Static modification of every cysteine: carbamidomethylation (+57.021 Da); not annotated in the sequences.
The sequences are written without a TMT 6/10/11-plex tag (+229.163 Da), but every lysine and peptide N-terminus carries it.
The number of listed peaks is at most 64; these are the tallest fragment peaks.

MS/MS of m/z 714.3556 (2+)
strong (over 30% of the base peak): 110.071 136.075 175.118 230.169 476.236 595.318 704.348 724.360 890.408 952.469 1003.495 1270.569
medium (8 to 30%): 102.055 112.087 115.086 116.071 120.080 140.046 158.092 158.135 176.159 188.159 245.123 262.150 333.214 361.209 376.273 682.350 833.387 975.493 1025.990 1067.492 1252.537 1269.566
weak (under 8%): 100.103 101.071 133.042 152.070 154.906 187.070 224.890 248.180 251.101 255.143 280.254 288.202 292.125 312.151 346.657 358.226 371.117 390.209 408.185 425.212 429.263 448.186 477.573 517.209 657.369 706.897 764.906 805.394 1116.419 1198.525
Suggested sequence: MDIDEGLYSR - 99%
PTMs: only the fixed ones
Share of listed intensity explained: 60%
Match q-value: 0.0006
Measured neutral mass: 1426.697 Da
Fragment matches: [(102.055, "immonium E"), (112.087, "immonium R-NH3"), (136.075, "immonium Y"), (158.092, "y1-NH3"), (175.118, "y1"), (187.070, "internal EG"), (230.169, "cleaved tag"), (245.123, "y2-NH3"), (251.101, "internal YS"), (262.150, "y2"), (333.214, "a1"), (361.209, "b1"), (408.185, "y3-NH3"), (425.212, "y3"), (476.236, "b2"), (595.318, "y5"), (704.348, "b4"), (724.360, "y6"), (805.394, "a5"), (833.387, "b5"), (890.408, "b6"), (952.469, "y8"), (975.493, "a7"), (1003.495, "b7"), (1067.492, "y9")]

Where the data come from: The sample material stems from Nematostella vectensis. Experimental condition: material: decellularized mesoglea (extracellular matrix). Protease used: trypsin. MS instrument: Q Exactive.